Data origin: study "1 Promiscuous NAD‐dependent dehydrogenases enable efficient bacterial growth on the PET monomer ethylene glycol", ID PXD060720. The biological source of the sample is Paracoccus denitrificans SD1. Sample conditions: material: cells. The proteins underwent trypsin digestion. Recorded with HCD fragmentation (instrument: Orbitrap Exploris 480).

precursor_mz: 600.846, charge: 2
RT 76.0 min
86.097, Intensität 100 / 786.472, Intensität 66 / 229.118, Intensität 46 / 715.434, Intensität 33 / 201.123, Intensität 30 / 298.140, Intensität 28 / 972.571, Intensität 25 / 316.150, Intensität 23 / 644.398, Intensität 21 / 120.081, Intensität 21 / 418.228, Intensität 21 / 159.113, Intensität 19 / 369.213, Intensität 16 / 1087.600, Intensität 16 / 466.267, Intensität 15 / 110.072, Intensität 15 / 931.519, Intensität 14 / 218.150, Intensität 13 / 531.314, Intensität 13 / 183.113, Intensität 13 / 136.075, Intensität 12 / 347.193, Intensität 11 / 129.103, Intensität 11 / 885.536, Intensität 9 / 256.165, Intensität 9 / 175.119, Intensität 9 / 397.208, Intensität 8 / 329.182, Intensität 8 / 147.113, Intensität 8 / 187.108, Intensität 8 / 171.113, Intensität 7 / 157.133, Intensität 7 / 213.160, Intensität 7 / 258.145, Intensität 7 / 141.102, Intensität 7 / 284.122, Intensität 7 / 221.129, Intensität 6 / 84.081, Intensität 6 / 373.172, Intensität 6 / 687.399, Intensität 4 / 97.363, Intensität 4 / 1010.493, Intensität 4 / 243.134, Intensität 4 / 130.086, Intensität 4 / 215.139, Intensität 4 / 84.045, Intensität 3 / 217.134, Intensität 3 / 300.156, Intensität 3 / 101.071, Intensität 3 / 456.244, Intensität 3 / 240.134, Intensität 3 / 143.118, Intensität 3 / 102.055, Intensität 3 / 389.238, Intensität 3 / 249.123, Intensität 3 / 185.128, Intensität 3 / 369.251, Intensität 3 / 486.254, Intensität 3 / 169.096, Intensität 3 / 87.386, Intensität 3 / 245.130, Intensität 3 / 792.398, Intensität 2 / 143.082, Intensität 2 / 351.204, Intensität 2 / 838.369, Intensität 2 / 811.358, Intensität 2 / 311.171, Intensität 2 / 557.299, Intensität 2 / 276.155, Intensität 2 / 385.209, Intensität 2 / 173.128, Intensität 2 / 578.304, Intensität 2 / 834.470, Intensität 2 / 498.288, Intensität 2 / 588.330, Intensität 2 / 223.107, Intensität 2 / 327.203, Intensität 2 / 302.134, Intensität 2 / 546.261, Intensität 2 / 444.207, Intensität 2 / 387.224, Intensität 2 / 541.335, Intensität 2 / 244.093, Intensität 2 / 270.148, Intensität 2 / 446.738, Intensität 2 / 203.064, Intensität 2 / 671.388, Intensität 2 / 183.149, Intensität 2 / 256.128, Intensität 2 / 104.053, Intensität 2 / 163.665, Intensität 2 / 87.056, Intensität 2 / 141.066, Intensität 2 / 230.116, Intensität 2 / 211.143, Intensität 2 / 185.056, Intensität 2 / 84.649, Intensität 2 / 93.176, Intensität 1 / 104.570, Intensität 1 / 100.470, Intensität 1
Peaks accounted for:
m/z 84.045: imm(E-H2O)
m/z 84.081: imm(K-NH3)
m/z 86.097: imm(L/I)
m/z 102.055: imm(E)
m/z 129.103: y1-H2O+
m/z 130.086: y1-NH3+
m/z 143.082: int. AA
m/z 143.118: int. VA-CO
m/z 147.113: y1+
m/z 157.133: int. AL-CO
m/z 159.113: int. SV-CO
m/z 169.096: int. SV-H2O
m/z 171.113: int. VA
m/z 185.056: int. DS-H2O
m/z 185.128: int. AL
m/z 187.108: int. SV
m/z 201.123: a2+
m/z 203.064: int. DS
m/z 218.150: y2+
m/z 229.118: b2+
m/z 240.134: int. SVA-H2O
m/z 256.165: int. AAL
m/z 258.145: int. SVA
m/z 284.122: int. DSV-H2O
m/z 298.140: b3-H2O+
m/z 302.134: int. DSV
m/z 316.150: b3+
m/z 329.182: y3-H2O+
m/z 347.193: y3+
m/z 369.251: int. AALI
m/z 373.172: int. DSVA
m/z 385.209: int. IAEA
m/z 397.208: b4-H2O+
m/z 418.228: y4+
m/z 486.254: b5+
m/z 531.314: y5+
m/z 644.398: y6+
m/z 715.434: y7+
m/z 786.472: y8+
m/z 885.536: y9+
m/z 972.571: y10+
m/z 1087.600: y11+
Best match: LDSVAALIAEAK (near certain)
Modifications: none; Cleavages seen: 11 of 11; From protein: Putative transcriptional regulator, MerR family (Pden_3477, A1B7Q4); Location: 88-99; Neutral mass: 1199.677 Da; Order not fixed by the main ion series: none